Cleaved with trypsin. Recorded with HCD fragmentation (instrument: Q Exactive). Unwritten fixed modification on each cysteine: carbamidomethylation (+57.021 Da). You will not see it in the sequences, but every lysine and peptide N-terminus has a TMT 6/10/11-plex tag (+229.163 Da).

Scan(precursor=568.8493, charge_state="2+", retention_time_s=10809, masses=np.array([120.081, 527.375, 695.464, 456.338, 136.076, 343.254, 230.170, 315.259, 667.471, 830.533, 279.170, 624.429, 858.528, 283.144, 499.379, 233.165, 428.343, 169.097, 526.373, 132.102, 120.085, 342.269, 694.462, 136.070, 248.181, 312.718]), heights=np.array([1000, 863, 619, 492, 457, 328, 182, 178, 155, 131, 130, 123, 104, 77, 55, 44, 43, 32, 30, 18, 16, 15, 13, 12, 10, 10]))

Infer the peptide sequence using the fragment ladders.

The neutral mass of the precursor (m/z 568.8493, 2+) is 1135.684 Da.

b ions: N-terminus first, starting mass one proton (1.007):
b1 343.254: +342.247 = L/I with the terminal +229.16
b2 456.338: +113.084 = L/I
b3 527.375: +71.037 = A
b4 624.429: +97.054 = P
b5 695.464: +71.035 = A
b6 858.528: +163.064 = Y
Going from the last b ion to the whole peptide (MH+ minus water): 260.15 = a gap that fits F + L/I (order open)

From these steps alone: LLAPAY<260.15>. Any L could be I.

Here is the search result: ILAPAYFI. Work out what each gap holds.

260.15 Da is FI, whose residues add up to 260.152.
Calculated mass 1135.684 Da; observed 1135.684 Da.

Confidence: 0.90
Also possible: LLAPAYFL, 0.05
Fragment assignments (first sequence): 120.081: Imm-F, 527.375: b3, 695.464: b5, 456.338: b2, 136.076: Imm-Y, 343.254: b1, 230.170: cleaved tag, 315.259: a1, 667.471: a5, 830.533: a6, 279.170: y2, 624.429: b4, 858.528: b6, 499.379: a3, 428.343: a2, 169.097: internal AP, 132.102: y1